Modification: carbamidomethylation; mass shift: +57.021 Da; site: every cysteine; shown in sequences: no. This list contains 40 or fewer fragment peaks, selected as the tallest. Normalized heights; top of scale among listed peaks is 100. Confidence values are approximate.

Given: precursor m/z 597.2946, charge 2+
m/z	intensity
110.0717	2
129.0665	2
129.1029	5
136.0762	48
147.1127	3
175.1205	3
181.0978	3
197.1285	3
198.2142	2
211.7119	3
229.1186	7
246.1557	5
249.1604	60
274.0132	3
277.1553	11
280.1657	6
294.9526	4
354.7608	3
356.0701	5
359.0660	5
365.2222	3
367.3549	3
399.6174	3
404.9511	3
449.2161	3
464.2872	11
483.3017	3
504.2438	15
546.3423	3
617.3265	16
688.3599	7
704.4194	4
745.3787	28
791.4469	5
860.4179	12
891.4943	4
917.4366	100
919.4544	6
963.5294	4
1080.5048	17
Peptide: LYGDGALEEAR 0.99
Mass error: +1.9 ppm
Bond coverage: 9 of 10
Protein: Bcl-2-like protein 2 (BCL2L2, Q92843)
Protein positions: 150-160
Protein's organism: Homo sapiens
Neutral mass: 1192.575 Da
Order taken from the database: none
Peaks accounted for: 129.0665 is int GA | 136.0762 is immonium Y | 175.1205 is y1 | 246.1557 is y2 | 249.1604 is a2 | 277.1553 is b2 | 504.2438 is y4 | 617.3265 is y5 | 688.3599 is y6 | 745.3787 is y7 | 860.4179 is y8 | 917.4366 is y9 | 1080.5048 is y10

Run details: Taxon: Homo sapiens. Fragmentation = HCD.